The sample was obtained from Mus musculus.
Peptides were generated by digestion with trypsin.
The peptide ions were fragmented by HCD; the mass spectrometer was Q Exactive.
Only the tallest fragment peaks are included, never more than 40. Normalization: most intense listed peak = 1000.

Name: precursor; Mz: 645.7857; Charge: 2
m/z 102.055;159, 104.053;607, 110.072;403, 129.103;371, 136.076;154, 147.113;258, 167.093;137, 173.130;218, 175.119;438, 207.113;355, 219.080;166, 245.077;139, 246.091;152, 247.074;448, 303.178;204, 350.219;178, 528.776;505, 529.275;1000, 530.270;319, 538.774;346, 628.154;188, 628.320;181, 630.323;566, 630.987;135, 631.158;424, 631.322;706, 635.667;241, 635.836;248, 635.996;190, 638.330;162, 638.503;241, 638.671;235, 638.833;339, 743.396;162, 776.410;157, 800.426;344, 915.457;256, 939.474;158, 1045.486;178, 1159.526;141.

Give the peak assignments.
102.055 (imm(E)); 104.053 (imm(M)); 175.119 (y1); 219.080 (a2); 247.074 (b2); 303.178 (y2); 529.275 (y4); 630.323 (y5); 800.426 (y7); 915.457 (y8); 1159.526 (y10)

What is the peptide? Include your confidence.
* MN(+0.98)EDGLTPEQR [95%]

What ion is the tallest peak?
The ion at m/z 529.275 is y4, corresponding to the last 4 residues (PEQR), charge 1+.

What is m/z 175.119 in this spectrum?
m/z 175.119 is identified as y1, representing the last residue (R), charge 1+.

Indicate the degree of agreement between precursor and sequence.
Referenced to the computed m/z of 645.7852, the error is +0.8 ppm.